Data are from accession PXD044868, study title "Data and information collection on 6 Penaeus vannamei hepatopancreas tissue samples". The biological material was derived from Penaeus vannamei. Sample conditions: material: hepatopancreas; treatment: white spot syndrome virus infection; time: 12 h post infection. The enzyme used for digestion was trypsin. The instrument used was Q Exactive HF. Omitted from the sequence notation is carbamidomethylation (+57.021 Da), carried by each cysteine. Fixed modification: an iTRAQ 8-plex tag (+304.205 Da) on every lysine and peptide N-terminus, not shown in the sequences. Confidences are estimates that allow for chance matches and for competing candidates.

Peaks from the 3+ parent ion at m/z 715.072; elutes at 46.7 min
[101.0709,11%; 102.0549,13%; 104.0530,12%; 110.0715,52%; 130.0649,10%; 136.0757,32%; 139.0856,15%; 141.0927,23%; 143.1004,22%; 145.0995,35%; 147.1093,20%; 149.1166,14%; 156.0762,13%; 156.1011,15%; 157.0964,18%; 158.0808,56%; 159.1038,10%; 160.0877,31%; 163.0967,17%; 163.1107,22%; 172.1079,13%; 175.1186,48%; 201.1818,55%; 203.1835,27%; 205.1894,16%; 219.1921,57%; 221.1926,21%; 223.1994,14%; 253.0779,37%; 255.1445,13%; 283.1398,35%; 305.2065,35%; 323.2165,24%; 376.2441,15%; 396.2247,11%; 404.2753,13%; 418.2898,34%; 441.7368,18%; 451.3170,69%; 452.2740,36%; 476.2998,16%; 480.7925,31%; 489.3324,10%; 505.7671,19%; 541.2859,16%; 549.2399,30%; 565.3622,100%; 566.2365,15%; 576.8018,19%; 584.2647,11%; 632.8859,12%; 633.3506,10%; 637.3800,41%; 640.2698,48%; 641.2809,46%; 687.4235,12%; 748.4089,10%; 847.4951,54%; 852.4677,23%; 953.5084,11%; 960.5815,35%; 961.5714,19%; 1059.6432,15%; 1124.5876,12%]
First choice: FIPGQLVMTSQGEK (99%)
Explained intensity: 29%
Bonds covered: 9 of 13
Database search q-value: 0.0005
Protein: Putative muscle M-line assembly protein unc-89-like isoform X2 (C7M84_004405, A0A423TKI9)
Location: 785-798
Organism: Penaeus vannamei
What each peak is: 101.07 (Imm-Q), 102.05 (Imm-E), 104.05 (Imm-M), 283.14 (int. PGQ), 396.22 (int. IPGQ), 451.32 (y1), 452.27 (b1), 565.36 (b2), 637.38 (y3), 748.41 (y4-NH3), 847.50 (b5), 852.47 (y5), 953.51 (y6), 960.58 (b6), 1059.64 (b7)